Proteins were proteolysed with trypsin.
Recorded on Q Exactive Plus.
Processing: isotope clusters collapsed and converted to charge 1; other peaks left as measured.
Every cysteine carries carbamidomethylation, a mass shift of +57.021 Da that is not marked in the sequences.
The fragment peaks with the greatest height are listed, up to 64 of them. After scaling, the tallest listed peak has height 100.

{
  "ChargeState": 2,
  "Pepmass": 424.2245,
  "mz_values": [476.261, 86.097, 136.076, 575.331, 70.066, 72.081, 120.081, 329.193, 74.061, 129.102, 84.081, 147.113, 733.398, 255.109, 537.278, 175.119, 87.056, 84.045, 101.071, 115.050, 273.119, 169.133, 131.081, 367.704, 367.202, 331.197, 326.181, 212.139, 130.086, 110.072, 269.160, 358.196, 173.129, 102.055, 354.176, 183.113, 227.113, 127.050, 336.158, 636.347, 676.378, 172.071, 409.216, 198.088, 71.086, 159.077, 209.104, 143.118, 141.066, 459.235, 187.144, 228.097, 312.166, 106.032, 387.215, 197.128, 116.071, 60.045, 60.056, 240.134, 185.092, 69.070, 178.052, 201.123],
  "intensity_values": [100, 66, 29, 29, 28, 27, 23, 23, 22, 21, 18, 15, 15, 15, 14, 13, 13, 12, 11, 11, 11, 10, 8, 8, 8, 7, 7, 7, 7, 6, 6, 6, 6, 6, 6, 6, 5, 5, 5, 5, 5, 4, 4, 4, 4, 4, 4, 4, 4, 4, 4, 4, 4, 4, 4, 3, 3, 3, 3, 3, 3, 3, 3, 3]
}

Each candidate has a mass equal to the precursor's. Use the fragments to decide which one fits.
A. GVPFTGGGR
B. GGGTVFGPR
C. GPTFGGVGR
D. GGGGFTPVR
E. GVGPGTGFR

B
Matched fragment ions of the b and y series: 1 for A, 10 for B, 1 for C, 6 for D and 2 for E.

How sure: confident, 99%
Fragment assignments:
- imm(P), 70.066
- imm(V), 72.081
- imm(T), 74.061
- a2, 87.056
- b2, 115.050
- imm(F), 120.081
- internal-GT-CO, 131.081
- internal-GT-H2O, 141.066
- internal-GT, 159.077
- b3, 172.071
- internal-TV-CO, 173.129
- y1, 175.119
- internal-TV-H2O, 183.113
- internal-TV, 201.123
- b4-H2O, 255.109
- b4, 273.119
- y3-NH3, 312.166
- y3, 329.193
- b5-H2O, 354.176
- y7-H2O 2+, 358.196
- y7 2+, 367.202
- y4-NH3, 459.235
- y4, 476.261
- y5, 575.331
- y6, 676.378
- y7, 733.398